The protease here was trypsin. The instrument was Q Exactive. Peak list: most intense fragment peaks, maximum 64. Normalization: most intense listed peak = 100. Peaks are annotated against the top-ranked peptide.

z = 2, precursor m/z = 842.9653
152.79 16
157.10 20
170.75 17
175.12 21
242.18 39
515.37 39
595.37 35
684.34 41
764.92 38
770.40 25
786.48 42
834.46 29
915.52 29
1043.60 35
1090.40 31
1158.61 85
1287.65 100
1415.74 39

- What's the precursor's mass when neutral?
  (m/z − 1.00728) × 2 = 1683.916 Da.

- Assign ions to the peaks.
  b2 (157.10), a3 (242.18), y4 (515.37), y13++ (764.92), b7 (770.40), y7 (786.48), y8 (915.52), y10 (1158.61), y11 (1287.65), y12 (1415.74)

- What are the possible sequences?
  {"GVLKEDQEGVDVLRK": 0.99}

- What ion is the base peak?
  The ion observed at m/z 1287.65 is y11. It represents the last 11 residues (EDQEGVDVLRK), charge 1+.